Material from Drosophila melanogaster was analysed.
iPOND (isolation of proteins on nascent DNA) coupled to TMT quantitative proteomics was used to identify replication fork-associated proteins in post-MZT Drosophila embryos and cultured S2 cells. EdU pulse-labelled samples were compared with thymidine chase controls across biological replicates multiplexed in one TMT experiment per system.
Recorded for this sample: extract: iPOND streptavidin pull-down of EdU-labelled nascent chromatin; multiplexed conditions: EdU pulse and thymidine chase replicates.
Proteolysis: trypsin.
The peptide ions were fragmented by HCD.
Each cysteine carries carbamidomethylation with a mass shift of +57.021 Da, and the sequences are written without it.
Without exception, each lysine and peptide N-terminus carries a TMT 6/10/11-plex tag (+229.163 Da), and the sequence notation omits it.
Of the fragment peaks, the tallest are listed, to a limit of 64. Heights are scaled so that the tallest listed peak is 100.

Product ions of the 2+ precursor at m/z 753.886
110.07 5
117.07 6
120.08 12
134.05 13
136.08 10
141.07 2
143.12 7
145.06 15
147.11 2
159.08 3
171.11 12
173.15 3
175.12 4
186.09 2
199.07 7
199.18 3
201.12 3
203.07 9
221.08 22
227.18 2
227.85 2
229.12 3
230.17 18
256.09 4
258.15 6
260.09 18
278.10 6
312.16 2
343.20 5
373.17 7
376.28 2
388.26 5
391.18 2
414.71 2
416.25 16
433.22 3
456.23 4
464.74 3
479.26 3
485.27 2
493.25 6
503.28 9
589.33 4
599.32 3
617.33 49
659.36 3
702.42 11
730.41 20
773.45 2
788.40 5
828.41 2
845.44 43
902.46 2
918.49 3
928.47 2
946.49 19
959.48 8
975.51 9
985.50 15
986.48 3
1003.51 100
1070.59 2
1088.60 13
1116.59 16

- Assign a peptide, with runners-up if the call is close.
  WSNIDTGILGSD
Chance of being right: 0.99

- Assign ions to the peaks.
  [(117.07, "internal GS-CO"), (134.05, "y1+"), (141.07, "internal TG-H2O"), (143.12, "internal GI-CO"), (145.06, "internal GS"), (159.08, "internal TG"), (171.11, "internal GI"), (199.18, "internal IL-CO"), (201.12, "internal ID-CO"), (203.07, "y2-H2O+"), (221.08, "y2+"), (227.18, "internal IL"), (229.12, "internal ID"), (230.17, "intact tag"), (258.15, "internal LGS"), (260.09, "y3-H2O+"), (278.10, "y3+"), (373.17, "y4-H2O+"), (388.26, "a1+"), (391.18, "y4+"), (416.25, "b1+"), (485.27, "b2-H2O+"), (503.28, "b2+"), (589.33, "a3+"), (599.32, "b3-H2O+"), (617.33, "b3+"), (702.42, "a4+"), (730.41, "b4+"), (828.41, "b5-NH3+"), (845.44, "b5+"), (918.49, "a6+"), (928.47, "b6-H2O+"), (946.49, "b6+"), (975.51, "a7+"), (985.50, "b7-H2O+"), (986.48, "b7-NH3+"), (1003.51, "b7+"), (1088.60, "a8+"), (1116.59, "b8+")]

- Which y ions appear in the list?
  y1, y2, y3 and y4.